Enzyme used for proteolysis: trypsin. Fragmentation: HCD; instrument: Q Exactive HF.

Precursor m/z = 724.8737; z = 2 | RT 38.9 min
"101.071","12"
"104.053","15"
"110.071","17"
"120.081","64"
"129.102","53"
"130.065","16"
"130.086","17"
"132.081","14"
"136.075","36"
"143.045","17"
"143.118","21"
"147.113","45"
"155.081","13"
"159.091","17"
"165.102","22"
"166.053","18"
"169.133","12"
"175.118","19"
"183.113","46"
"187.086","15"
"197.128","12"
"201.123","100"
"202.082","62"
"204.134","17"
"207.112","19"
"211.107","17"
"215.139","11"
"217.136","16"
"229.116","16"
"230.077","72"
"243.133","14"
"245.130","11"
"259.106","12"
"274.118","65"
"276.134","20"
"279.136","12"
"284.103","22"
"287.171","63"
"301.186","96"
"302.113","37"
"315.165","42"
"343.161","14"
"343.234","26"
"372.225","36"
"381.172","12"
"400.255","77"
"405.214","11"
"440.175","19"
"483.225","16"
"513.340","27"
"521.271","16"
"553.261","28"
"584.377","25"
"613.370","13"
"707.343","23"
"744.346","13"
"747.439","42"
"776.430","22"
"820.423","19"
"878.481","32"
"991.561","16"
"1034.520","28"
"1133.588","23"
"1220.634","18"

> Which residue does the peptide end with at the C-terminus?
Lysine, i.e. K.

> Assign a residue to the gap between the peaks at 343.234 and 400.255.
Peak-to-peak difference 57.021; matches glycine (G), residue mass 57.021.

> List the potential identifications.
EVDNLMYAIGPVK - confident, 99%

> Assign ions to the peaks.
147.113 y1, 343.234 y3, 400.255 y4, 513.340 y5, 584.377 y6, 747.439 y7, 878.481 y8, 991.561 y9, 1220.634 y11, 229.116 b2, 129.102 y1-H2O, 130.086 y1-NH3, 211.107 b2-H2O, 440.175 b4-H2O, 553.261 b5-H2O, 201.123 a2, 343.161 int. DNL, 405.214 int. YAIG, 104.053 M immonium, 136.075 Y immonium

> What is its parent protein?
Uncharacterized protein (PCOR1329_LOCUS83085, A0ABN9YA23, Prorocentrum cordatum), residues 614 to 626 (not unique: other genes encoding it, 2).

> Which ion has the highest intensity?
m/z 201.123 is a2: the first 2 residues (EV), charge 1+, minus CO.

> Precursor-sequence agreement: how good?
-3.6 ppm, based on a calculated m/z of 724.8763.